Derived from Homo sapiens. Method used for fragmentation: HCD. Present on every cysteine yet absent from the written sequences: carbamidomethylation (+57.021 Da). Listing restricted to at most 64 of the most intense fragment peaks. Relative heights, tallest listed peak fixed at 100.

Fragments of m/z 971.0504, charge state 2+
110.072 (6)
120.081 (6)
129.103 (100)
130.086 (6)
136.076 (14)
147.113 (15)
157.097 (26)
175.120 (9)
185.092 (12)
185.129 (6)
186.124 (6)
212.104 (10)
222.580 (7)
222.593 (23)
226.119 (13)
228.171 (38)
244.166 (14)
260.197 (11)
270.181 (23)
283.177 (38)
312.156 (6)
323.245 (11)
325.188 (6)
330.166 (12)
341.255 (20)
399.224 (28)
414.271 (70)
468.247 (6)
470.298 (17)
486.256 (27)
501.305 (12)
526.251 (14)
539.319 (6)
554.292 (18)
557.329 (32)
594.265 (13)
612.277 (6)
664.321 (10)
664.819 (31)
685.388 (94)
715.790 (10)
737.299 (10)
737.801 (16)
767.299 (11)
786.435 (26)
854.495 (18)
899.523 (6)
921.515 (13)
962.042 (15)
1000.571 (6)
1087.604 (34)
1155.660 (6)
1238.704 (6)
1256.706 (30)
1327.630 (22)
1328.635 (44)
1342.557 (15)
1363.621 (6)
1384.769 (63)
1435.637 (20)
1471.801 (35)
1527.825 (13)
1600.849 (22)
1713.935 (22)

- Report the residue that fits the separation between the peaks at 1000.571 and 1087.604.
  Taking the difference yields 87.033, in agreement with serine (S), residue mass 87.032.

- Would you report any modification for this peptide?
  Modifications to report: none.

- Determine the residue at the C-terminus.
  Leucine or isoleucine [L/I].

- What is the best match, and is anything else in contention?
  VKLESPTVSTLTPSSPGKL [secure, 99%]

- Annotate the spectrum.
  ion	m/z
int. SP-CO	157.097
int. SP	185.092
int. GK	186.124
b2	228.171
y2	260.197
int. PGK	283.177
int. LES-H2O	312.156
b3-H2O	323.245
int. LES	330.166
b3	341.255
int. LTPS	399.224
y4	414.271
b4	470.298
int. PTVST	486.256
y5	501.305
b5-H2O	539.319
int. PSSPGK	554.292
b5	557.329
y7	685.388
y8	786.435
b8	854.495
y9	899.523
y18 2+	921.515
precursor-H2O 2+	962.042
y10	1000.571
y11	1087.604
b11	1155.660
b12-H2O	1238.704
b12	1256.706
y14	1384.769
y15	1471.801
b15	1527.825
y16	1600.849
y17	1713.935